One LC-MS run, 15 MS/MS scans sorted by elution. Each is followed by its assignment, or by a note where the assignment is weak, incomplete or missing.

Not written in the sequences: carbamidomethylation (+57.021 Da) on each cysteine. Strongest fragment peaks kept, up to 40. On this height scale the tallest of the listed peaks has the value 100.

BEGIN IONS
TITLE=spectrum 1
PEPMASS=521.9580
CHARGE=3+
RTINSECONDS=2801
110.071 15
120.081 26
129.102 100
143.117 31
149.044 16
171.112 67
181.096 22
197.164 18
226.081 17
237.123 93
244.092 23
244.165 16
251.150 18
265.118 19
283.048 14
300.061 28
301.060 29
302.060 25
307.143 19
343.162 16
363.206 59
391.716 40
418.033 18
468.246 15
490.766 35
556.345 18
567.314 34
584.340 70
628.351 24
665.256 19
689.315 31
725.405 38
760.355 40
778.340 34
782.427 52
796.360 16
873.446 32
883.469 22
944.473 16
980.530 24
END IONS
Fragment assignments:
* 244.165 = y_2
* 628.351 = y_5
* 725.405 = y_6
* 363.206 = y_6(2+)
* 391.716 = y_7(2+)
* 883.469 = y_8
* 980.530 = y_9
* 490.766 = y_9(2+)
* 584.340 = b_5
* 129.102 = y_1-H2O
* 468.246 = b_4-NH3
* 567.314 = b_5-NH3
* 556.345 = a_5
* 782.427 = prec(2+)
* 343.162 = internal ENV
Top hit: KIENVPTGPNNRPK (prob. 90%)
Elemental formula: C67H114N22O21
Intensity explained: 45%
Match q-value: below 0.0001
Stretches of unproven order: K1-V5, N10-R12, P13-K14

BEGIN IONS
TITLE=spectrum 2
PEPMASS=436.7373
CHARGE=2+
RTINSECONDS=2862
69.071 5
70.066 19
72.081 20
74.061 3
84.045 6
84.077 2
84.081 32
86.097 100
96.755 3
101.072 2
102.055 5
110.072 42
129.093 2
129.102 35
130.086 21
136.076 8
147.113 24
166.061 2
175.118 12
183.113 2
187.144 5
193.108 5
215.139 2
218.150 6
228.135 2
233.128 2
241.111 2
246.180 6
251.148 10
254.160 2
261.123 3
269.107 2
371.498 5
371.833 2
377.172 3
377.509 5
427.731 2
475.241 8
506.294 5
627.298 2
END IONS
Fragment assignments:
* 147.113 = y_1
* 246.180 = y_2
* 269.107 = b_2
* 627.298 = b_6
* 129.102 = y_1-H2O
* 130.086 = y_1-NH3
* 215.139 = y_4-NH3(2+)
* 241.111 = a_2
* 427.731 = prec-H2O(2+)
* 72.081 = imm V
* 84.081 = imm K-NH3
* 86.097 = imm L/I
* 110.072 = imm H
Top hit: HMASSLVK (prob. 85%)
Elemental formula: C37H65N11O11S
Intensity explained: 68%
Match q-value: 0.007
Stretches of unproven order: H1-M2, A3-L6

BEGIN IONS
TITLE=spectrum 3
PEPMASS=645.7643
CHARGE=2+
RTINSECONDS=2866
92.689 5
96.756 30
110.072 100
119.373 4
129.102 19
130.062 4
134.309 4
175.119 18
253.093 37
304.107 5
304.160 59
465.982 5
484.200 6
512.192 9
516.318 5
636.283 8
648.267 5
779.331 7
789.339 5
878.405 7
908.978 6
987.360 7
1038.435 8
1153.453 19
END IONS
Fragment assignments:
* 175.119 = y_1
* 304.160 = y_2
* 779.331 = y_6
* 878.405 = y_7
* 1038.435 = y_8
* 1153.453 = y_9
* 253.093 = b_2
* 512.192 = b_4
* 987.360 = b_8
* 484.200 = a_4
* 110.072 = imm H
Top hit: HDCVISCDER (prob. 99%)
Elemental formula: C49H79N17O20S2
Intensity explained: 72%
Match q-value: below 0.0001
Stretches of unproven order: I5-D8

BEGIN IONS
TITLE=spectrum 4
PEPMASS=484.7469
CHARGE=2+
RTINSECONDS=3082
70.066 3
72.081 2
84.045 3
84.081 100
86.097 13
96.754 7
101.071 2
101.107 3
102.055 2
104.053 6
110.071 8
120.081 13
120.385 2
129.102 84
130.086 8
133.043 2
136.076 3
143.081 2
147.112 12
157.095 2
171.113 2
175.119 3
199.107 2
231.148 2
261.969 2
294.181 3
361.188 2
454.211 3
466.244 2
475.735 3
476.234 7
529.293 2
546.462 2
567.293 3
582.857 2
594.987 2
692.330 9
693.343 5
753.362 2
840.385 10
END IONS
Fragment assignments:
* 147.112 = y_1
* 294.181 = y_2
* 454.211 = y_3
* 567.293 = y_4
* 753.362 = y_6
* 840.385 = y_7
* 129.102 = y_1-H2O
* 130.086 = y_1-NH3
* 199.107 = b_2-NH3
* 101.107 = a_1
* 475.735 = prec-H2O(2+)
* 476.234 = prec-NH3(2+)
* 84.045 = imm E-H2O
* 84.081 = imm K-NH3
* 86.097 = imm L/I
* 102.055 = imm E
* 120.081 = imm F
* 133.043 = imm C(cam)
Top hit: KSGELCFK (prob. 99%)
Elemental formula: C42H69N11O13S
Intensity explained: 80%
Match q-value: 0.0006
Stretches of unproven order: G3-E4

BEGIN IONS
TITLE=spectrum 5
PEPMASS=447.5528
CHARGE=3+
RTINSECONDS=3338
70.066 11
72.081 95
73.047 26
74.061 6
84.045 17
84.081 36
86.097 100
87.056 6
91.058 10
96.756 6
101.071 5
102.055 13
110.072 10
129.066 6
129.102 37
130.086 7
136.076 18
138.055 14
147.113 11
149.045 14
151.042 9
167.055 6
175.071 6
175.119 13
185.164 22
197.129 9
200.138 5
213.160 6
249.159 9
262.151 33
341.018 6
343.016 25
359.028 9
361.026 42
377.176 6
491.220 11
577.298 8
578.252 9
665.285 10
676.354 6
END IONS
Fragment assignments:
* 175.119 = y_1
* 262.151 = y_2
* 377.176 = y_3
* 491.220 = y_4
* 578.252 = y_5
* 665.285 = y_6
* 577.298 = b_5
* 175.071 = internal SS
* 72.081 = imm V
* 84.081 = imm K-NH3
* 86.097 = imm L/I
* 87.056 = imm N
* 136.076 = imm Y
Top hit: DKYIGVSSNDSR (prob. 99%)
Elemental formula: C55H89N17O22
Intensity explained: 50%
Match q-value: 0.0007
Stretches of unproven order: D1-G5

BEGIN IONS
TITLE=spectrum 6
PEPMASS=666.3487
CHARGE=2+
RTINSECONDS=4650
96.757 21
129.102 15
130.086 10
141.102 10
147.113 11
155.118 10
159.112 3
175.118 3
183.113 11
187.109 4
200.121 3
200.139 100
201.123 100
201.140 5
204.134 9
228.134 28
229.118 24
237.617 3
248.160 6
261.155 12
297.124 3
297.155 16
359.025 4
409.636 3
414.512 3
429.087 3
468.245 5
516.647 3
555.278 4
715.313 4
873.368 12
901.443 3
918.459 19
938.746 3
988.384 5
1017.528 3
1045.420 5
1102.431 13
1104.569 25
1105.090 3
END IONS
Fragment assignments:
* 147.113 = y_1
* 261.155 = y_2
* 918.459 = y_8
* 1017.528 = y_9
* 1104.569 = y_10
* 228.134 = b_2
* 129.102 = y_1-H2O
* 130.086 = y_1-NH3
* 901.443 = y_8-NH3
* 297.155 = b_3-H2O
* 200.139 = a_2
* 159.112 = internal SV-CO
* 183.113 = internal IS-H2O
* 187.109 = internal SV
* 201.123 = internal IS
Top hit: NISVSNQTNLNK (prob. 90%)
Elemental formula: C54H94N18O21
Intensity explained: 68%
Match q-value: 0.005
Stretches of unproven order: N1-I2, S5-L10

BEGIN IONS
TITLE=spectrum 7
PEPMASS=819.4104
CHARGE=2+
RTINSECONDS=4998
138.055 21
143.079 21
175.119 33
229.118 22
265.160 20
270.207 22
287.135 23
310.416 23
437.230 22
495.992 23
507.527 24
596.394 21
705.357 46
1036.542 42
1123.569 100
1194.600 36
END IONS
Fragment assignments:
* 175.119 = y_1
* 1036.542 = y_8
* 1123.569 = y_9
* 705.357 = y_12(2+)
* 229.118 = b_2
* 287.135 = internal NTA
Top hit: VENTASSQEEFLKR (prob. 90%)
Elemental formula: C69H112N20O26
Intensity explained: 53%
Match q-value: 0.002
Stretches of unproven order: V1-E2, N3-A5, S7-K13

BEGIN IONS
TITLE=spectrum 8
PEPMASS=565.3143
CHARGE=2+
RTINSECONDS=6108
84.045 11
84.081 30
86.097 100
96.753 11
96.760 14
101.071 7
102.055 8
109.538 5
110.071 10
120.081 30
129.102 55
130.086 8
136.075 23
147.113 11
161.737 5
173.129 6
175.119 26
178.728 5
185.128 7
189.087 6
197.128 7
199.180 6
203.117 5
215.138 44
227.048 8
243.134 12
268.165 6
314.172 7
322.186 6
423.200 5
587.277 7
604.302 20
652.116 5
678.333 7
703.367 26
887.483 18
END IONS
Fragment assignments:
* 147.113 = y_1
* 604.302 = y_5
* 703.367 = y_6
* 887.483 = y_8
* 243.134 = b_2
* 314.172 = b_3
* 129.102 = y_1-H2O
* 130.086 = y_1-NH3
* 587.277 = y_5-NH3
* 102.055 = a_1
* 215.138 = a_2
* 185.128 = internal LA
* 84.045 = imm E-H2O
* 84.081 = imm K-NH3
* 86.097 = imm L/I
* 101.071 = imm Q
Top hit: ELALVQNTNK (prob. 99%)
Elemental formula: C48H84N14O17
Intensity explained: 66%
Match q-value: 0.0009
Stretches of unproven order: E1-L2, Q6-N9

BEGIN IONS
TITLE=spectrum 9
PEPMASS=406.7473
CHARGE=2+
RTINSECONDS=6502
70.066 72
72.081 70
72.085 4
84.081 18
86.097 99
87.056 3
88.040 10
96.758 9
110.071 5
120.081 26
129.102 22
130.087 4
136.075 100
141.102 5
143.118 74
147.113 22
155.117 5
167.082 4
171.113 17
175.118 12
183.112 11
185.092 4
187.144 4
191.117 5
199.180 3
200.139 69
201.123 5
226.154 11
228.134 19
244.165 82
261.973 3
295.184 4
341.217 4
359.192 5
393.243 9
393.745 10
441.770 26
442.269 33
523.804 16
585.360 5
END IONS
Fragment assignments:
* 147.113 = y_1
* 244.165 = y_2
* 359.192 = y_3
* 585.360 = y_5
* 228.134 = b_2
* 341.217 = b_3
* 129.102 = y_1-H2O
* 130.087 = y_1-NH3
* 226.154 = y_2-H2O
* 87.056 = a_1
* 200.139 = a_2
* 70.066 = imm P
* 84.081 = imm K-NH3
* 86.097 = imm L/I
* 88.040 = imm D
Top hit: NIIIDPK (prob. 99%)
Elemental formula: C37H65N9O11
Intensity explained: 49%
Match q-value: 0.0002
Stretches of unproven order: N1-I2

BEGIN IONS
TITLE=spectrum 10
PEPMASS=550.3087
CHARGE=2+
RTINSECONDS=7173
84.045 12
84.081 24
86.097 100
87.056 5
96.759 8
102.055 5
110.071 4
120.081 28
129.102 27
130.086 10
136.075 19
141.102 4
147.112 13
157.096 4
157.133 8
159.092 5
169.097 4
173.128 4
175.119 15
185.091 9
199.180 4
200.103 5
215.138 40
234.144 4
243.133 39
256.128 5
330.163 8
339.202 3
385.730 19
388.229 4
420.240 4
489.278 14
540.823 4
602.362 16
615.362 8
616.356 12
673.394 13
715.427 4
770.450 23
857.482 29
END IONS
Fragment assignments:
* 175.119 = y_1
* 388.229 = y_3
* 489.278 = y_4
* 602.362 = y_5
* 673.394 = y_6
* 770.450 = y_7
* 385.730 = y_7(2+)
* 857.482 = y_8
* 243.133 = b_2
* 330.163 = b_3
* 420.240 = y_8-H2O(2+)
* 215.138 = a_2
* 141.102 = internal PA-CO
* 157.096 = internal SP-CO
* 169.097 = internal PA
* 185.091 = internal SP
* 256.128 = internal SPA
* 84.045 = imm E-H2O
* 86.097 = imm L/I
* 87.056 = imm N
* 102.055 = imm E
Top hit: IESPALTVNR (prob. 99%)
Elemental formula: C47H82N14O16
Intensity explained: 66%
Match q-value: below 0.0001
Stretches of unproven order: I1-E2, V8-N9

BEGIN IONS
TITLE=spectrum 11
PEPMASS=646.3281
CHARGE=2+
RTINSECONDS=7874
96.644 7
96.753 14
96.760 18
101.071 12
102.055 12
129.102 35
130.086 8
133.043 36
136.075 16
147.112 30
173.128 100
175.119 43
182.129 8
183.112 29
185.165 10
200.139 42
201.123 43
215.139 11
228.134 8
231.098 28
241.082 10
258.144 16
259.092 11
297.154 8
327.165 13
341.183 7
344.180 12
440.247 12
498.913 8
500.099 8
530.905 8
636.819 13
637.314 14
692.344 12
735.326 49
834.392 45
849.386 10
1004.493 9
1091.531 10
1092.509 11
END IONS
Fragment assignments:
* 175.119 = y_1
* 735.326 = y_7
* 834.392 = y_8
* 1004.493 = y_10
* 1091.531 = y_11
* 201.123 = b_2
* 183.112 = b_2-H2O
* 327.165 = b_4-H2O
* 440.247 = b_5-H2O
* 173.128 = a_2
* 258.144 = internal SGL
Top hit: TVSGLVGDVSSDR (prob. 90%)
Elemental formula: C52H90N16O22
Intensity explained: 46%
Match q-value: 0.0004
Stretches of unproven order: T1-V2, G4-L5, G7-D12

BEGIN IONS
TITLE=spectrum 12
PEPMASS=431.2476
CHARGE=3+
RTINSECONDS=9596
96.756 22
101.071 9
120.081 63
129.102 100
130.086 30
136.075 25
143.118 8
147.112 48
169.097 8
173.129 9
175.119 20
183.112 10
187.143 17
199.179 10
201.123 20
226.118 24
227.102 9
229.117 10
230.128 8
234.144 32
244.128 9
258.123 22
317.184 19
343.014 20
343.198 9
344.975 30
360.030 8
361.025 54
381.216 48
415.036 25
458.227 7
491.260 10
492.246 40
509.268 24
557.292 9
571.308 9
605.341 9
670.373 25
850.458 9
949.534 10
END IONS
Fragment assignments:
* 147.112 = y_1
* 234.144 = y_2
* 381.216 = y_3
* 509.268 = y_4
* 850.458 = y_7
* 949.534 = y_8
* 317.184 = y_8(3+)
* 343.198 = b_3
* 557.292 = b_5
* 670.373 = b_6
* 129.102 = y_1-H2O
* 130.086 = y_1-NH3
* 491.260 = y_4-H2O
* 492.246 = y_4-NH3
* 201.123 = internal DL-CO
* 229.117 = internal DL
* 244.128 = internal DK
* 458.227 = internal DKVD
* 101.071 = imm Q
* 120.081 = imm F
Top hit: VDKVDLIQFSK (prob. 99%)
Elemental formula: C59H98N14O18
Intensity explained: 61%
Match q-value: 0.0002
Stretches of unproven order: V1-K3

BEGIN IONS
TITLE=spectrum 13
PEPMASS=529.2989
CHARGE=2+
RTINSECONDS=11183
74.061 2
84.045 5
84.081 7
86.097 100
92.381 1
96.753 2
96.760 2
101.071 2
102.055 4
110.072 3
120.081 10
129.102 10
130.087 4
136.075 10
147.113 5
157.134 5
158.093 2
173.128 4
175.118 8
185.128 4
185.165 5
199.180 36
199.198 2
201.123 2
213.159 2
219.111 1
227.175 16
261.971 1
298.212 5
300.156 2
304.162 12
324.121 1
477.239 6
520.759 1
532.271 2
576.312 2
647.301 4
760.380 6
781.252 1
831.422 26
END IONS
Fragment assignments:
* 175.118 = y_1
* 304.162 = y_2
* 532.271 = y_4
* 647.301 = y_5
* 760.380 = y_6
* 831.422 = y_7
* 227.175 = b_2
* 298.212 = b_3
* 158.093 = y_1-NH3
* 199.180 = a_2
* 157.134 = internal IA-CO
* 185.128 = internal IA
* 300.156 = internal ALD
* 84.045 = imm E-H2O
* 86.097 = imm L/I
* 102.055 = imm E
Top hit: IIALDIDER (prob. 99%)
Elemental formula: C46H80N12O16
Intensity explained: 73%
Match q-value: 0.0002
Stretches of unproven order: I6-D7

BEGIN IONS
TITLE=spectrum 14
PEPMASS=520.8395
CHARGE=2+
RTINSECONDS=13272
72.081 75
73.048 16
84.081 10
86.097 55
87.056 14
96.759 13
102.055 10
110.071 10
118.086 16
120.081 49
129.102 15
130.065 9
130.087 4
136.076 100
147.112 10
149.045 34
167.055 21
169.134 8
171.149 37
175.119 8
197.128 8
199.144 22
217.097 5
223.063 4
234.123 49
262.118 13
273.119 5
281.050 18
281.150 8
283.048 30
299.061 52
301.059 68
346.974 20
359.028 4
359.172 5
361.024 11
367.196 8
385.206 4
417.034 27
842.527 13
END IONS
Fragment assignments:
* 147.112 = y_1
* 842.527 = y_8
* 199.144 = b_2
* 129.102 = y_1-H2O
* 130.087 = y_1-NH3
* 171.149 = a_2
* 385.206 = internal DGVL
* 72.081 = imm V
* 84.081 = imm K-NH3
* 86.097 = imm L/I
Top hit: VVVDGVLVLK (prob. 60%)

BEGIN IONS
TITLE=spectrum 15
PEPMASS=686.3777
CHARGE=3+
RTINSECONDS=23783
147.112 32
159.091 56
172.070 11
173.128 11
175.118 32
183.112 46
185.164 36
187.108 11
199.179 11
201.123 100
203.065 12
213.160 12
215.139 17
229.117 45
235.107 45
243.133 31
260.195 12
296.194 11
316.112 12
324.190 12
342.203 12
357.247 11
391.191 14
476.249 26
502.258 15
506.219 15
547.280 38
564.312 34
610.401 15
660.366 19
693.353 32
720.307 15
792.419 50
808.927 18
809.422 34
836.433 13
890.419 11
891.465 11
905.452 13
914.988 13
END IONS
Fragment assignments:
* 147.112 = y_1
* 476.249 = y_4
* 547.280 = y_5
* 660.366 = y_6
* 808.927 = y_15(2+)
* 914.988 = y_17(2+)
* 229.117 = b_2
* 342.203 = b_3
* 324.190 = b_3-H2O
* 201.123 = a_2
* 316.112 = internal DEA
* 809.422 = y_15(2+) isotope
Top hit: EVLVDEAIKTAEVIANQSK (prob. 90%)
Elemental formula: C89H153N23O32
Intensity explained: 38%
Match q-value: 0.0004
Stretches of unproven order: E1-V2, D5-V13, N16-S18

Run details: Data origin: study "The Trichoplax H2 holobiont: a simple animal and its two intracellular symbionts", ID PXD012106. The analysed material came from Trichoplax sp. H2. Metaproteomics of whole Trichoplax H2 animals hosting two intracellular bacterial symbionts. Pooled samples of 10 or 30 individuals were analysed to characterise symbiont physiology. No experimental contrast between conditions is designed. Experimental condition: material: whole animals. Proteolysis: trypsin. Precursors were fragmented using HCD; instrument: Q Exactive.